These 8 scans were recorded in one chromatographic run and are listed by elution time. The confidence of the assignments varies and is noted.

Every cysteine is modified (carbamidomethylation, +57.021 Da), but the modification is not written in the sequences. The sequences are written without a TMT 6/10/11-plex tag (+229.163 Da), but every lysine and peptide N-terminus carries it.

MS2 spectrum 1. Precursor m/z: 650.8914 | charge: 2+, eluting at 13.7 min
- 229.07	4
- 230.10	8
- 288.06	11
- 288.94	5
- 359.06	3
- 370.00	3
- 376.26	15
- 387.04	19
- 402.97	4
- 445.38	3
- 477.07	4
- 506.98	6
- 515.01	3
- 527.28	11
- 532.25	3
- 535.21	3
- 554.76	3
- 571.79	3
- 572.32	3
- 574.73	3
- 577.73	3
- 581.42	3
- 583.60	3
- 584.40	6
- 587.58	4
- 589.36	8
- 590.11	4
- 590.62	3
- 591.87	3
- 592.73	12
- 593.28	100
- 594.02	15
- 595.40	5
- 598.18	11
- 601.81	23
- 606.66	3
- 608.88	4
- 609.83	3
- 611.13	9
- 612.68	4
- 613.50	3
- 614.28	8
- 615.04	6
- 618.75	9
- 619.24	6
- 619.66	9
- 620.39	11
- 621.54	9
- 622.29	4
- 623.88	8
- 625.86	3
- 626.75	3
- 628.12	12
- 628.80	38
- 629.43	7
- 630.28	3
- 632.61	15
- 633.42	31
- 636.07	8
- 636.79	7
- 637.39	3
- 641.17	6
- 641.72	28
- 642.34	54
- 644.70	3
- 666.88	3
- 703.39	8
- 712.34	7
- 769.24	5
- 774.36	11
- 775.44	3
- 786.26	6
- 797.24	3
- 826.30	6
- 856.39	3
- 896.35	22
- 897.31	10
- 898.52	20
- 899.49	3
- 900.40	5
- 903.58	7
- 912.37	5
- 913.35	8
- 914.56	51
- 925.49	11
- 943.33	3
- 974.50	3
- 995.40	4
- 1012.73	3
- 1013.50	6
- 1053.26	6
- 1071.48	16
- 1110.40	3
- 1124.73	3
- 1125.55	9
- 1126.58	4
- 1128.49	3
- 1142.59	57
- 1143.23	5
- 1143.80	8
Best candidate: PAEANGGVK
Match probability: 95%
Molecular formula: C51[13C]8H99N13[15N]2O17
Mass error: +10.0 ppm
Ions assigned:
* 376.26 = y1
* 527.28 = b3
* 532.25 = y3
* 572.32 = y4-NH3
* 589.36 = y4
* 598.18 = b4
* 642.34 = precursor-H2O++
* 703.39 = y5
* 712.34 = b5
* 774.36 = y6
* 775.44 = y6 iso1
* 826.30 = b7
* 903.58 = y7
* 925.49 = b8
* 974.50 = y8

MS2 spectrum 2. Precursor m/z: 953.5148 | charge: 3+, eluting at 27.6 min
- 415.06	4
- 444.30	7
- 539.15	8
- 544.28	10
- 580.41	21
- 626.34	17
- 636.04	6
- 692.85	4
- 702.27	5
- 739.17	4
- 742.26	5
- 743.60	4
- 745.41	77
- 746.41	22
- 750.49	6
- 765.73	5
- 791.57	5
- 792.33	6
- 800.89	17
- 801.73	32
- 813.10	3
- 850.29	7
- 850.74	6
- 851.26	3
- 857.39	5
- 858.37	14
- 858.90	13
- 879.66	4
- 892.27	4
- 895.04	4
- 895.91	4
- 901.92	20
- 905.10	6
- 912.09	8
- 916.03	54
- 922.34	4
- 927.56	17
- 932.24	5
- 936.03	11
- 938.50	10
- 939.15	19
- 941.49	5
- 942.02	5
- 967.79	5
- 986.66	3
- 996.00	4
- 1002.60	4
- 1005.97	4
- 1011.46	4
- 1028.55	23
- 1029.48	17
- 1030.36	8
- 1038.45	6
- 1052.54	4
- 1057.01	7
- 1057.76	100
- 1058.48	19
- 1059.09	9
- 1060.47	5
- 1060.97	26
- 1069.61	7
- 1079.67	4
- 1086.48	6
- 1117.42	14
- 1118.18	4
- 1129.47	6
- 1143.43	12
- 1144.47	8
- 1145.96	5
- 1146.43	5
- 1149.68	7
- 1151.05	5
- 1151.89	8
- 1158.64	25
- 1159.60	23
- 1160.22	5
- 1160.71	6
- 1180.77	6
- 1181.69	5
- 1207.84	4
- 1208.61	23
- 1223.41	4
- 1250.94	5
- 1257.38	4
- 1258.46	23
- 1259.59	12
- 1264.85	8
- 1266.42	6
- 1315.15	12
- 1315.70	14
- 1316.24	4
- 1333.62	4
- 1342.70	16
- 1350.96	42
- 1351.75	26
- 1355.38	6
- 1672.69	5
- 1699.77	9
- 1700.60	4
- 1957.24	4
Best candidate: TIVSDGKPQTDN[+0.9840]DTGMISYK
Match probability: 98%
Molecular formula: C115[13C]12H207N26[15N]3O42S
Mass error: +8.3 ppm
Ions assigned:
* 444.30 = b2
* 580.41 = b7++
* 626.34 = y3
* 692.85 = b9++
* 745.41 = b5
* 746.41 = b5 iso1
* 800.89 = b11++
* 801.73 = y12++
* 858.37 = b12++
* 916.03 = b13++
* 927.56 = y6
* 1028.55 = y7
* 1029.48 = y7 iso1
* 1057.76 = y15++
* 1060.97 = b16++
* 1117.42 = b17++
* 1143.43 = y8
* 1144.47 = y8 iso1
* 1158.64 = y17++
* 1258.46 = y9
* 1259.59 = y9 iso1
* 1264.85 = y19++
* 1699.77 = y13
* 1700.60 = y13 iso1

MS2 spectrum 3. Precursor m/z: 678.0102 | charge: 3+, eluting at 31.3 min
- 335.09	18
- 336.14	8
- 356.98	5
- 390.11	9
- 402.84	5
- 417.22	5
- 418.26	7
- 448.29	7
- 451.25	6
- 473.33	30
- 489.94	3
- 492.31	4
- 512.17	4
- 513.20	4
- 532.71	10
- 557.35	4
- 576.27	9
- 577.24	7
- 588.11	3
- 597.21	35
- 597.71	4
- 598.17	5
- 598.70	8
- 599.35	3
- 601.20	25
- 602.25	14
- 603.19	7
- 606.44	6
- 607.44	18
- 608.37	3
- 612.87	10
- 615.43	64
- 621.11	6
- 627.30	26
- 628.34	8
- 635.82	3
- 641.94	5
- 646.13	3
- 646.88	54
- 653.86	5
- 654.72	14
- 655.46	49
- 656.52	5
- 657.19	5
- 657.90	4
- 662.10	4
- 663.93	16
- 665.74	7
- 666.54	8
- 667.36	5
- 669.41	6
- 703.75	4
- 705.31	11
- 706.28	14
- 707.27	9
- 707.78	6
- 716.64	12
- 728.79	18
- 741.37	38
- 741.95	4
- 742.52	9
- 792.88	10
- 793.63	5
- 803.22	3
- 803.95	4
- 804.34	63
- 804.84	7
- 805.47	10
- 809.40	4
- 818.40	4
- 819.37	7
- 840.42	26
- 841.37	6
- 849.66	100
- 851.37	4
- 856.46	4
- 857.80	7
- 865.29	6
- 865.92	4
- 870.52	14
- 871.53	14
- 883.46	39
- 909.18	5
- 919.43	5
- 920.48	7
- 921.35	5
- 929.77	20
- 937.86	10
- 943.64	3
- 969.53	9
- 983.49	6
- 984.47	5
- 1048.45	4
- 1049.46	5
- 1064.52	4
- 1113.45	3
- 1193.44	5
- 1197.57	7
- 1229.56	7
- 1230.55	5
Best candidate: GEGQ[+0.9840]PGDIETLEQLCR
Match probability: 40%
Close rivals: GEGQPGDIETLEQ[+0.9840]LCR (prob. 25%); GEGQPGDIETLEQLCR selected as M+1 (prob. 15%)
Ions assigned (top candidate):
* 335.09 = y2
* 448.29 = y3
* 473.33 = b3
* 576.27 = y4
* 655.46 = b11-H2O++
* 705.31 = y5
* 728.79 = b12++
* 792.88 = b13++
* 818.40 = y6
* 840.42 = b14-H2O++
* 849.66 = b14++
* 919.43 = y7
* 929.77 = b15++
* 1048.45 = y8
* 1113.45 = b9

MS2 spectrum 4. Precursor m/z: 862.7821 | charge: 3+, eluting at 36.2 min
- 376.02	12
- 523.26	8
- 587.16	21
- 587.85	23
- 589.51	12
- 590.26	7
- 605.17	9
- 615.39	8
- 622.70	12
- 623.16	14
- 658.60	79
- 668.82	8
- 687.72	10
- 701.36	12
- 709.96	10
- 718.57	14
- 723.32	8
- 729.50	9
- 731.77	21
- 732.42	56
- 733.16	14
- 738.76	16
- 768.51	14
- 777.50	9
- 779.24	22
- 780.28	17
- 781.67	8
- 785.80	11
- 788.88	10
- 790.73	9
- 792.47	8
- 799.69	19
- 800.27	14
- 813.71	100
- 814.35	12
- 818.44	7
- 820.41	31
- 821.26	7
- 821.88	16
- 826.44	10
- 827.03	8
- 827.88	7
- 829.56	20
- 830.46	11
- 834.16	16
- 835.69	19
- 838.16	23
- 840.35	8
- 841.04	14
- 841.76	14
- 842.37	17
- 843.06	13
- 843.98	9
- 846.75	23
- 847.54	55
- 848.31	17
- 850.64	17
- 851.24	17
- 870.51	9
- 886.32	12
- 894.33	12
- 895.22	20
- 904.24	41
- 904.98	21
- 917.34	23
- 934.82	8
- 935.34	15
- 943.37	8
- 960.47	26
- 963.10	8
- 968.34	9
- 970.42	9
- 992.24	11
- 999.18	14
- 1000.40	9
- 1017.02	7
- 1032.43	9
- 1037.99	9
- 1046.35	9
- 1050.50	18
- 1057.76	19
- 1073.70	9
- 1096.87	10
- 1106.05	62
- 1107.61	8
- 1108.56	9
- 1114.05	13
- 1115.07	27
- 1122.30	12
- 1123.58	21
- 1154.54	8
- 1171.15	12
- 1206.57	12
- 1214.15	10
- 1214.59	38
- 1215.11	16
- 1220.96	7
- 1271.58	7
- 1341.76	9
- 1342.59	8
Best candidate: YGENSHQQ[+0.9840]AAFYIEENVK
Match probability: 45%
Close rivals: YGENSHQ[+0.9840]QAAFYIEENVK (prob. 35%); YGENSHQQAAFYIEENVK selected as M+1 (prob. 5%)
Ions assigned (top candidate):
* 376.02 = y1
* 523.26 = b7++
* 587.85 = b8++
* 589.51 = y3
* 623.16 = b9++
* 658.60 = b10++
* 701.36 = y4-NH3
* 718.57 = y4
* 723.32 = b11-H2O++
* 732.42 = b11++
* 813.71 = b12++
* 835.69 = y12++
* 847.54 = y5
* 870.51 = b13++
* 904.24 = y13++
* 917.34 = b6
* 934.82 = b14++
* 943.37 = y6-NH3
* 960.47 = y6
* 1106.05 = b17++
* 1123.58 = y7
* 1341.76 = y9
* 1342.59 = y9 iso1

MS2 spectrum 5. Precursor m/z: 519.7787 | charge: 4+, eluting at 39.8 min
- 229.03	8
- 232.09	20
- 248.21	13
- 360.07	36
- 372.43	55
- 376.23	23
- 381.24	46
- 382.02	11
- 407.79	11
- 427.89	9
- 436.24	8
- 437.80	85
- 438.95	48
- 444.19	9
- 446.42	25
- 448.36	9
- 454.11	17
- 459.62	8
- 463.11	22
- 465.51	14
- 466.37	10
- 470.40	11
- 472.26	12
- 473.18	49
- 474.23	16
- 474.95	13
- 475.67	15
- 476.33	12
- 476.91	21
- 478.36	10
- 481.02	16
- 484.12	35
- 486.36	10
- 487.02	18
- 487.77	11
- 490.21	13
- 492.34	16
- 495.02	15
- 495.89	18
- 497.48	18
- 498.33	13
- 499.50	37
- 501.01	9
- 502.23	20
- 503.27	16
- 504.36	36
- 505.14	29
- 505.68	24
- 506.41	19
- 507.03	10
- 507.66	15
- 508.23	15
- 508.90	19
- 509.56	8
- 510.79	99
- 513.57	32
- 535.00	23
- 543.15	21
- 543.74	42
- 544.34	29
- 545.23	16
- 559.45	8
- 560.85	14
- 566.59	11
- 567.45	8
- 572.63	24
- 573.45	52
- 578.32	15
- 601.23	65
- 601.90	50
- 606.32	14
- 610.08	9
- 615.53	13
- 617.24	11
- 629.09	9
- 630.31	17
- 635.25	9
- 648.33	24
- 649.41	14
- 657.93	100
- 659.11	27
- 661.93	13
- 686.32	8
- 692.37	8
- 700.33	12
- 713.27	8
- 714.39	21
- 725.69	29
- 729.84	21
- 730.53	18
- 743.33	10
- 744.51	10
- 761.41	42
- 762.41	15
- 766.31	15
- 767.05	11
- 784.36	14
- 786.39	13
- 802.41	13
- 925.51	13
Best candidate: DTTTIIDGVGEEAAIQGR selected as M+1
Match probability: 99%
Molecular formula: C84[13C]4H148N23[15N]O33
Ions assigned:
* 232.09 = y2
* 360.07 = y3
* 473.18 = y4
* 474.23 = y4 iso1
* 543.74 = y11++
* 544.34 = y5
* 573.45 = b9++
* 601.23 = y12++
* 648.33 = b4
* 657.93 = y13++
* 714.39 = y14++
* 761.41 = b5
* 762.41 = b5 iso1

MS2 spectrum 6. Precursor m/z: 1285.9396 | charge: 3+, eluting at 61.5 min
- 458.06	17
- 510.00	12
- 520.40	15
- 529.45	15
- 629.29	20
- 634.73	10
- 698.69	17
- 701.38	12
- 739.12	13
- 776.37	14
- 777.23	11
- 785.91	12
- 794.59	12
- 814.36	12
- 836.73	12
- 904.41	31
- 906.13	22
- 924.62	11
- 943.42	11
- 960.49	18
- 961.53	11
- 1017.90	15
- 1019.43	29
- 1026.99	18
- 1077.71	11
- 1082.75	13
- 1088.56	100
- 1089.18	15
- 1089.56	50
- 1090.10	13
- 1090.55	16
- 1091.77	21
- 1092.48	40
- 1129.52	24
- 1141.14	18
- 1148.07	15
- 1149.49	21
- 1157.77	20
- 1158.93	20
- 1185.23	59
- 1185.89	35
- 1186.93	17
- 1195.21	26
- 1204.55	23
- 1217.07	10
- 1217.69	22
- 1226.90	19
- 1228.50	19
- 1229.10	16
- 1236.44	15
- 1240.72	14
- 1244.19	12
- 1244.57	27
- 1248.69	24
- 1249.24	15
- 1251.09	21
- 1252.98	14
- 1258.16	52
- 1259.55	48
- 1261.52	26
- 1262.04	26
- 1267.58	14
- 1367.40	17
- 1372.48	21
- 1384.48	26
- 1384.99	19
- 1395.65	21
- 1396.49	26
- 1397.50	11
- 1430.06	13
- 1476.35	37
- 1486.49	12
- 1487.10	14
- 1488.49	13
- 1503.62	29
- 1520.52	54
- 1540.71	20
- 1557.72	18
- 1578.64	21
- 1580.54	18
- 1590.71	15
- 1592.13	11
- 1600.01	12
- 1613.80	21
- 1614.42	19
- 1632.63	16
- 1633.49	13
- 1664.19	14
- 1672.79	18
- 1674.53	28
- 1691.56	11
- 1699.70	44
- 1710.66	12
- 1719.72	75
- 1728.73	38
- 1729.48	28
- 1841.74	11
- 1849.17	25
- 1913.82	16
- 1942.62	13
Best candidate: LDAATMQQPVSDADIQSYYDQ[+0.9840]HQDQFTQPQR selected as M+1
Match probability: 45%
Close rivals: LDAATMQQPVSDADIQSYYDQHQ[+0.9840]DQFTQPQR selected as M+1 (prob. 40%)
Ions assigned (top candidate):
* 629.29 = y5
* 701.38 = b5
* 776.37 = y6
* 814.36 = b6-H2O
* 904.41 = y7
* 943.42 = b7-NH3
* 960.49 = b7
* 961.53 = b7 iso1
* 1019.43 = y8
* 1088.56 = b8
* 1092.48 = y17++
* 1129.52 = y9-H2O
* 1149.49 = y18++
* 1185.23 = y19++
* 1267.58 = b10-NH3 or y10-NH3
* 1476.35 = b24++
* 1557.72 = b13
* 1613.80 = b26++
* 1664.19 = b27++ or y28++
* 1672.79 = b14
* 1691.56 = y13
* 1699.70 = y29++
* 1719.72 = b28-H2O++ or b28-NH3++
* 1728.73 = b28++
* 1913.82 = b16

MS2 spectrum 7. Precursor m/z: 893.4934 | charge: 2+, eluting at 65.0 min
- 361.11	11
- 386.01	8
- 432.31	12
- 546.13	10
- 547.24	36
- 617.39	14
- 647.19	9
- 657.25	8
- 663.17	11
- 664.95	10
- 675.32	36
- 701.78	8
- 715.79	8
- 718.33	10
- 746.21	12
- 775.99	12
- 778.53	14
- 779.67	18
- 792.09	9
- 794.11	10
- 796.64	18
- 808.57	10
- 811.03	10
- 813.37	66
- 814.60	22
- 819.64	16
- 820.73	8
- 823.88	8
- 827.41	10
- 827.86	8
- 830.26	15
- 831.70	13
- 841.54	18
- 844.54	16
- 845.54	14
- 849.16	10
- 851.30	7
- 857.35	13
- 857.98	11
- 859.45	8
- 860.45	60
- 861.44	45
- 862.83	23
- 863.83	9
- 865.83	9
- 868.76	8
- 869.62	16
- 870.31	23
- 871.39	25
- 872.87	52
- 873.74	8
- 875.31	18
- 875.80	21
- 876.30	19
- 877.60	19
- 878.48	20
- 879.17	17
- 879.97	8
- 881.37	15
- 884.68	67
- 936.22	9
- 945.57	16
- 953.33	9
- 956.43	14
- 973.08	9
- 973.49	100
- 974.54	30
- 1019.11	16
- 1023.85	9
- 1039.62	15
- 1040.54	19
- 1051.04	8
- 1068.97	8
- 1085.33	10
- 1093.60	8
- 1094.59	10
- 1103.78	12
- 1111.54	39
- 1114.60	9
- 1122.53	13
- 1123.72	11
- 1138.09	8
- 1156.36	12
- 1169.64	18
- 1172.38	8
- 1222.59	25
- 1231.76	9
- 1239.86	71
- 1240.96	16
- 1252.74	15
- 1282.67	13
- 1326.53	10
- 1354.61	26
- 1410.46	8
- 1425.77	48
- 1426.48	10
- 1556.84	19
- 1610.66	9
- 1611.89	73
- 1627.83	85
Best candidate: MAN[+0.9840]QANIPVITLDR
Match probability: 90%
Close rivals: MANQ[+0.9840]ANIPVITLDR (prob. 5%)
Positional isomers that this scan does not fully resolve.
Molecular formula: C74[13C]4H133N20[15N]O24S
Mass error: +3.6 ppm
Ions assigned (top candidate):
* 361.11 = b1
* 432.31 = b2
* 547.24 = b3
* 617.39 = y5
* 657.25 = b4-H2O
* 675.32 = b4
* 718.33 = a5
* 813.37 = y7
* 860.45 = b6
* 884.68 = precursor-H2O++
* 956.43 = b7-NH3
* 973.49 = b7
* 974.54 = b7 iso1
* 1040.54 = y9
* 1093.60 = y10-H2O
* 1094.59 = y10-NH3
* 1111.54 = y10
* 1169.64 = b9
* 1239.86 = y11
* 1240.96 = y11 iso1
* 1282.67 = b10
* 1354.61 = y12
* 1425.77 = y13
* 1611.89 = b13

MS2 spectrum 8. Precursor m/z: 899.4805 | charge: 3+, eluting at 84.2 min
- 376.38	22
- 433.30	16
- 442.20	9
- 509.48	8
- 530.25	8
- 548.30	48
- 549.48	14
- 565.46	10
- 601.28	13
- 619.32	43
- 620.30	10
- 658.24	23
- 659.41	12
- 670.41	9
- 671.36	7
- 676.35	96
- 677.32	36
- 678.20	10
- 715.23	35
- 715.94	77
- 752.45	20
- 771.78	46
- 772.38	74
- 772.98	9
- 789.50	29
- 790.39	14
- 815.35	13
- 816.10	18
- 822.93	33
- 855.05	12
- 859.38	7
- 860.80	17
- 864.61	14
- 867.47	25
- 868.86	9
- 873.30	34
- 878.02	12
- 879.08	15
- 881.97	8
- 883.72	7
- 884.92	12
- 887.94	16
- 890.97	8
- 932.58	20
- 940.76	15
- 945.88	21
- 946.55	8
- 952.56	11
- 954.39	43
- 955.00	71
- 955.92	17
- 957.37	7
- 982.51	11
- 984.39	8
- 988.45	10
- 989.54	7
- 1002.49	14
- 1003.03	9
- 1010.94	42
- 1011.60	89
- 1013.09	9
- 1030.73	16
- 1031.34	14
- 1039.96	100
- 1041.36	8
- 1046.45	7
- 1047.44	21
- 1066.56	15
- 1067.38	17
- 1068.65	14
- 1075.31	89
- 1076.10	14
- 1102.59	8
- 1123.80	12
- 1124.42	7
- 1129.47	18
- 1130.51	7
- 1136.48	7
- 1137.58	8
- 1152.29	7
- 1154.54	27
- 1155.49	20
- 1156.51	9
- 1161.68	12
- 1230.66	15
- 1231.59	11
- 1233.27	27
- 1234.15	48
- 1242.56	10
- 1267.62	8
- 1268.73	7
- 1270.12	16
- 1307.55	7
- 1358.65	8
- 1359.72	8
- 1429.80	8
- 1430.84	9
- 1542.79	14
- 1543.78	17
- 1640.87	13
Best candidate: VIGTATSENGAQAISDYLGAN[+0.9840]GK
Match probability: 98%
Molecular formula: C110[13C]8H192N28[15N]2O41
Mass error: +4.7 ppm
Ions assigned:
* 376.38 = y1
* 433.30 = y2
* 442.20 = b2
* 530.25 = y3-H2O
* 548.30 = y3
* 549.48 = y3 iso1
* 601.28 = y4-H2O
* 619.32 = y4
* 620.30 = y4 iso1
* 676.35 = y5
* 677.32 = y5 iso1
* 715.23 = b13++
* 771.78 = b14++
* 789.50 = y6
* 790.39 = y6 iso1
* 815.35 = b15++
* 855.05 = y15++
* 859.38 = b7
* 873.30 = b16++
* 952.56 = y7
* 954.39 = b17++
* 988.45 = b8
* 989.54 = b8 iso1
* 1010.94 = b18++
* 1030.73 = b19-H2O++
* 1039.96 = b19++
* 1067.38 = y8
* 1075.31 = b20++
* 1102.59 = b9
* 1136.48 = y9-H2O
* 1137.58 = y9-NH3
* 1152.29 = b22-H2O++
* 1154.54 = y9
* 1155.49 = y9 iso1
* 1230.66 = b11
* 1231.59 = b11 iso1
* 1267.62 = y10
* 1268.73 = y10 iso1
* 1358.65 = b12
* 1359.72 = b12 iso1
* 1429.80 = b13
* 1430.84 = b13 iso1
* 1542.79 = b14

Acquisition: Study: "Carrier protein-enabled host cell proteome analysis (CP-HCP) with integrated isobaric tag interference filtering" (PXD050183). The sample derives from Escherichia coli. The sample: strain: DH5-alpha; material: cell lysate digest; medium: LB broth. Digest: trypsin. Spectra were recorded on Orbitrap Fusion using CID fragmentation. Fragment m/z values are accurate only to about 0.5.